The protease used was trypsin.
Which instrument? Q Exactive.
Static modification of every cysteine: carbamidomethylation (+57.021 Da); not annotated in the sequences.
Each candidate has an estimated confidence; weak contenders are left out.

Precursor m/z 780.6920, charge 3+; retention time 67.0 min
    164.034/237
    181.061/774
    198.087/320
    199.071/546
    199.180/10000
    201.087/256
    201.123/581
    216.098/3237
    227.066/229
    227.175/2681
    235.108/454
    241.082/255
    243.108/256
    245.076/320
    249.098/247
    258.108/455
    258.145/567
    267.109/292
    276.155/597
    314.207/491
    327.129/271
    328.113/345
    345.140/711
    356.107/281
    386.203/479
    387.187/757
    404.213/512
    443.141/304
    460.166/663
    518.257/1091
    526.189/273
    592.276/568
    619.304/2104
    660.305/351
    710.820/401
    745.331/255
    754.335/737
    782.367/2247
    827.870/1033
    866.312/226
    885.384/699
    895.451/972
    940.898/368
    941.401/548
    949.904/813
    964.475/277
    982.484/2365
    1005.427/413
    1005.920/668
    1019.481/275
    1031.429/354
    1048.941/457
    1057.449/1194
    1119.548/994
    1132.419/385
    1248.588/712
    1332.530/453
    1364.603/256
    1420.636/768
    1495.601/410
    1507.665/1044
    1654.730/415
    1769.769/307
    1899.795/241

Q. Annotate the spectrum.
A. {"a2": 199.18, "SQ internal": 216.10, "b2": 227.18, "y8": 982.48, "y6": 782.37, "y5": 619.30, "y18 2+": 1057.45, "y4": 518.26, "y13": 1507.67, "y14 2+": 827.87, "y9": 1119.55, "y7": 895.45, "y16 2+": 949.90, "y12": 1420.64, "y3-NH3": 387.19, "y13 2+": 754.34, "y10": 1248.59, "SQE internal": 345.14, "y15 2+": 885.38, "SQED internal": 460.17, "y2": 276.16, "IS internal": 201.12, "y2-H2O": 258.15, "y16-H2O 2+ isotope": 941.40, "y3": 404.21, "b3": 314.21, "y3-H2O": 386.20, "y18-NH3 2+": 1048.94, "QE internal": 258.11, "FS internal": 235.11, "y14": 1654.73, "y17-NH3 2+": 1005.43, "y12 2+": 710.82, "y16-H2O 2+": 940.90, "SQ-H2O internal": 198.09, "ED internal": 245.08, "y15": 1769.77, "EH internal": 267.11, "y8-H2O": 964.48, "SQE-H2O internal": 327.13, "NQ internal": 243.11, "y13-H2O 2+": 745.33, "EH-H2O internal": 249.10, "ED-H2O internal": 227.07}

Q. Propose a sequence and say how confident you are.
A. LISQEDFSGDEHSLYTNQEK (firm, 99%)

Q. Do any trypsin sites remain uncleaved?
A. Zero missed sites.